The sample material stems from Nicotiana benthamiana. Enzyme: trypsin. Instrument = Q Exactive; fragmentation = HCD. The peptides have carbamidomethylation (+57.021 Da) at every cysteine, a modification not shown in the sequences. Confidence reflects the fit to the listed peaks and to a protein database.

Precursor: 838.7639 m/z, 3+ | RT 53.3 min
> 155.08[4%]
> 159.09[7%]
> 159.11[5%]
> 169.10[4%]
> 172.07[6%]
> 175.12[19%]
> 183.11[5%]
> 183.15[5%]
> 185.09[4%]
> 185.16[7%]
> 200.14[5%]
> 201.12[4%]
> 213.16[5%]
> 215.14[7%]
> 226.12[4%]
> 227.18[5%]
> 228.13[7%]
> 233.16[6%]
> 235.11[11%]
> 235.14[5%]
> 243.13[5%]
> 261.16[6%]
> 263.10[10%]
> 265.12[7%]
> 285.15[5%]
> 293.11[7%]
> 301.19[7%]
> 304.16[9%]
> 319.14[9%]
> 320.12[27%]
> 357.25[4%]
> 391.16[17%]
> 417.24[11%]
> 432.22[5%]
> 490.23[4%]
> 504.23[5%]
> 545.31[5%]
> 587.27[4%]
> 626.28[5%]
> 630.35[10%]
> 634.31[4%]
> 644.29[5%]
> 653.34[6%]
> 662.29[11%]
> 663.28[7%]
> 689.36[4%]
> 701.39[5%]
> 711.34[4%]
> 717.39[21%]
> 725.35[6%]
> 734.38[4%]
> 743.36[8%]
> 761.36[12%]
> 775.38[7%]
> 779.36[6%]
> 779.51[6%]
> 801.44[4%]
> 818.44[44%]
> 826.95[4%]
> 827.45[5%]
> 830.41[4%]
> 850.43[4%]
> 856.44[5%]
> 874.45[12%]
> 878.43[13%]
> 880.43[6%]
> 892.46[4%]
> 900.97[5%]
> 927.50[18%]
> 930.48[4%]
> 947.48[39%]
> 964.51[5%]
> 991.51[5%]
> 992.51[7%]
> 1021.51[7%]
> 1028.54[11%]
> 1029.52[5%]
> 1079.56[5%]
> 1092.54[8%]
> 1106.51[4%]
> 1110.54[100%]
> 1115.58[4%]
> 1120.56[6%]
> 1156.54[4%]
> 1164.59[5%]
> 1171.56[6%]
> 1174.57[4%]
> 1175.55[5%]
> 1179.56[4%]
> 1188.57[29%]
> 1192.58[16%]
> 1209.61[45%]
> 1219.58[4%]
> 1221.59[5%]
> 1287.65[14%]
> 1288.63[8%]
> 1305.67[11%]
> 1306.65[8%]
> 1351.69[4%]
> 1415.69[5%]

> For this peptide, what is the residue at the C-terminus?
That is arginine (R).

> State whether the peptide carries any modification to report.
No, none to report.

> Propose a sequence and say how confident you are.
VSSTETGVIFGNIVYETSNVLER
Chance of being right: 99%

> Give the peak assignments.
y1 = 175.12 | y2 = 304.16 | y3 = 417.24 | y5 = 630.35 | y6 = 717.39 | y7 = 818.44 | y8 = 947.48 | y9 = 1110.54 | y10 = 1209.61 | y21^2 = 1164.59 | b5 = 504.23 | b7 = 662.29 | b8 = 761.36 | b9 = 874.45 | b10 = 1021.51 | b12 = 1192.58 | b13 = 1305.67 | y9-H2O = 1092.54 | y11-NH3^2 = 653.34 | b2-H2O = 169.10 | b6-H2O = 587.27 | b7-H2O = 644.29 | b9-H2O = 856.44 | b12-H2O = 1174.57 | b12-NH3 = 1175.55 | b13-H2O = 1287.65 | b13-NH3 = 1288.63 | a2 = 159.11 | internal GN = 172.07 | internal VI-CO = 185.16 | internal NI-CO = 200.14 | internal VI = 213.16 | internal LE-CO = 215.14 | internal NI = 228.13 | internal IF-CO = 233.16 | internal LE = 243.13 | internal IF = 261.16 | internal YE-CO = 265.12 | internal GNI = 285.15 | internal YE = 293.11 | internal FGN = 319.14 | internal IFGN = 432.22

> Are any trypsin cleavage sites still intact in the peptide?
Missed cleavages: none.

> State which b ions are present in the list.
b5, b7, b8, b9, b10, b12 and b13.

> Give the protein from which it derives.
Coatomer subunit beta (LOC104230387, A0A1U7WSC0, Nicotiana sylvestris), residues 793 to 815; the same sequence is also encoded elsewhere (other genes: 2).